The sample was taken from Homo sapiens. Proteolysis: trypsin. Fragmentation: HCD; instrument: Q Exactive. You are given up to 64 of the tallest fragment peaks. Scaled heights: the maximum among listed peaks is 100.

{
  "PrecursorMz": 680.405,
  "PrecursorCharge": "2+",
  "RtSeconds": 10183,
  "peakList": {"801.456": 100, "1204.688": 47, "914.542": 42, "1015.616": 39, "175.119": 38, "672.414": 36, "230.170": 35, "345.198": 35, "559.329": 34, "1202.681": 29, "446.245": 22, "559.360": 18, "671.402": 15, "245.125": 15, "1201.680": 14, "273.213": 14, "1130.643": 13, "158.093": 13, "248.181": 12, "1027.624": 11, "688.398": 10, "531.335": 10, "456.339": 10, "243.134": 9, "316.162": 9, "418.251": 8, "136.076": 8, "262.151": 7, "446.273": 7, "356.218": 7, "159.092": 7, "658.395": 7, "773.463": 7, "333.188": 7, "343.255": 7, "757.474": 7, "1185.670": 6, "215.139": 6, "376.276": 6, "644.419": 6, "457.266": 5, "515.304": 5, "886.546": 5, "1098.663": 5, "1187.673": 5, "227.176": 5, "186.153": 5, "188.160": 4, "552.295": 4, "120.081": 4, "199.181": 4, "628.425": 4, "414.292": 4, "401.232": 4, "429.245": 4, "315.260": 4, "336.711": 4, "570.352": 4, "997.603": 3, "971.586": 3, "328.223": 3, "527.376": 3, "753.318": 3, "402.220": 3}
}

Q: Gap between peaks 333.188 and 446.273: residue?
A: The gap is 113.085, which matches leucine or isoleucine (L/I), residue mass 113.084.

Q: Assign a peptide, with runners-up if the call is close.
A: (tmt)-DTLIEILASR
Reliability: 99%

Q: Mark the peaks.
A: 158.093 is y1-NH3, 175.119 is y1, 199.181 is internal-LI-CO, 215.139 is internal-TL, 227.176 is internal-LI, 230.170 is intact tag, 243.134 is internal-IE, 245.125 is y2-NH3, 262.151 is y2, 316.162 is y3-NH3, 328.223 is internal-TLI, 333.188 is y3, 345.198 is b1, 356.218 is internal-LIE, 418.251 is a2, 429.245 is y4-NH3, 446.245 is b2, 446.273 is y4, 457.266 is internal-TLIE, 531.335 is a3, 559.329 is b3, 559.360 is y5, 644.419 is a4, 671.402 is precursor-H2O++, 672.414 is b4, 688.398 is y6, 773.463 is a5, 801.456 is b5, 886.546 is a6, 914.542 is b6, 997.603 is y9-H2O, 1015.616 is y9, 1027.624 is b7, 1098.663 is b8

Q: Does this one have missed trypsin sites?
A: There are none.